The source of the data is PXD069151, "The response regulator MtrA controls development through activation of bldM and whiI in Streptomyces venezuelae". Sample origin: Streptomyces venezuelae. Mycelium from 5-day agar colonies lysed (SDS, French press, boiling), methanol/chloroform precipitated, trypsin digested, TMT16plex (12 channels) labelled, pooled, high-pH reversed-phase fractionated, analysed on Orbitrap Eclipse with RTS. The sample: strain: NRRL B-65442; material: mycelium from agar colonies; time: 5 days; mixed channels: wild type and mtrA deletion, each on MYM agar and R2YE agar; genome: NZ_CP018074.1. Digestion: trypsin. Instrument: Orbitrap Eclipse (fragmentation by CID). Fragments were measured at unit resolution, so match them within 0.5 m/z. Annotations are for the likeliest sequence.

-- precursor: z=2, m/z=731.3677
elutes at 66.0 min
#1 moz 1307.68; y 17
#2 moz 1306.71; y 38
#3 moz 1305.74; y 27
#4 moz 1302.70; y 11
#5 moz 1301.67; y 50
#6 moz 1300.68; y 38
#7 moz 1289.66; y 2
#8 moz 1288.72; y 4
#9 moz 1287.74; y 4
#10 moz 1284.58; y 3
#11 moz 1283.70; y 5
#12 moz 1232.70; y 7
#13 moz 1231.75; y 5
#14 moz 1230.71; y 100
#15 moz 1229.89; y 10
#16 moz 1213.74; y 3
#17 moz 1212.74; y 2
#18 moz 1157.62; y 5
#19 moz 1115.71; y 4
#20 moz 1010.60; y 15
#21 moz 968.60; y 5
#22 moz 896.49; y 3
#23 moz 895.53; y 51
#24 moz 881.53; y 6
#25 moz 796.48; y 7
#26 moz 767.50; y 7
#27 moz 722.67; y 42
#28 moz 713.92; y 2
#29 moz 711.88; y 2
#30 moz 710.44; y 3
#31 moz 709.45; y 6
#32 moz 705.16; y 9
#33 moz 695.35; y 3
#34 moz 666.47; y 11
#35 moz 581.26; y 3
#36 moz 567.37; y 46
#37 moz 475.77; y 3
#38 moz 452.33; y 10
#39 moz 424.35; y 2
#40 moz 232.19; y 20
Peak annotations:
232.19: y2
581.26: y5
695.35: y6
796.48: y7
895.53: y8
1010.60: y9
452.33: b1
567.37: b2
666.47: b3
767.50: b4
881.53: b5
968.60: b6
1115.71: b7
1230.71: b8
1287.74: b9
1212.74: b8-H2O
1213.74: b8-NH3
424.35: a1
722.67: precursor-H2O²⁺
896.49: y8 M+1
1231.75: b8 M+1
1288.72: b9 M+1
Proposed sequence: [TMTpro]-FDVTNSFDGR
Reliability: 99%
PTMs: a TMTpro tag on the N-terminus | Theoretical neutral mass: 1460.7220 Da | Precursor mass error: -0.8 ppm | Intensity explained: 60% | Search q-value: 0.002 | Source protein: Aldehyde dehydrogenase (DEJ46_10850, A0A5P2ANV9) | Protein positions: 20-29 | Species: Streptomyces venezuelae | Neutral mass: 1460.721 Da | Peptide ends: one end was not made by the enzyme | Order not shown by the fragments: none